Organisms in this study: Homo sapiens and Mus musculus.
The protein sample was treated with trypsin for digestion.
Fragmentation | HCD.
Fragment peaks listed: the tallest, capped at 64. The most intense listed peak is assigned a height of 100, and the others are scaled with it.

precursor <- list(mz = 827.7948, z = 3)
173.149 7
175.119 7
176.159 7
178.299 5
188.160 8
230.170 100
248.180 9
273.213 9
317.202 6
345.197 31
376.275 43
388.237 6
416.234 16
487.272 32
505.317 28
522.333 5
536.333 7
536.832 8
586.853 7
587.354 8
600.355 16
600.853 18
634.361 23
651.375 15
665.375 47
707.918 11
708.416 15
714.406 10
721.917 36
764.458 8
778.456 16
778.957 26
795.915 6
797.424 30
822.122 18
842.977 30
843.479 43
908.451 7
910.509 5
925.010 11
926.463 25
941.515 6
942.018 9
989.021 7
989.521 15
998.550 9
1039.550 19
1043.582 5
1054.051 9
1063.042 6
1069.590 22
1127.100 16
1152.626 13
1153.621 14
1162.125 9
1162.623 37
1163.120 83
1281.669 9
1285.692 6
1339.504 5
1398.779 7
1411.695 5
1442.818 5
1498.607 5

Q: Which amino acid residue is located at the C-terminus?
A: Lysine, symbol K.

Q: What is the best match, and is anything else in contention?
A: (+229.16)-DAALNK(+229.16)EELLEYEEK(+229.16) (0.99)

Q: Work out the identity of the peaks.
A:
376.275 → y1
505.317 → y2
634.361 → y3
797.424 → y4
926.463 → y5
1039.550 → y6
1152.626 → y7
1281.669 → y8
941.515 → y11 2+
345.197 → b1
416.234 → b2
487.272 → b3
600.355 → b4
714.406 → b5
536.333 → b6 2+
600.853 → b7 2+
665.375 → b8 2+
1442.818 → b9
721.917 → b9 2+
778.456 → b10 2+
842.977 → b11 2+
989.021 → b13 2+
908.451 → y5-H2O
317.202 → a1
388.237 → a2
822.122 → precursor-NH3 3+
230.170 → tag ion
536.832 → b6 2+ M+1
778.957 → b10 2+ M+1
843.479 → b11 2+ M+1
942.018 → y11 2+ M+1
989.521 → b13 2+ M+1
1153.621 → y7 M+1

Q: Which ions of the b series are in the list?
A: b1, b2, b3, b4, b5, b6, b7, b8, b9, b10, b11 and b13.

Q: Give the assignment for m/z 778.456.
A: m/z 778.456 is b10 2+: the first 10 residues (DAALNKEELL), charge 2+.

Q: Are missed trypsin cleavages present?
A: 1; cleavage was missed after K6.

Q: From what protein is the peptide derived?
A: Ubiquitin carboxyl-terminal hydrolase 5 (USP5, P45974, Homo sapiens), residues 494 to 508; the same sequence is also encoded elsewhere (other genes: 1).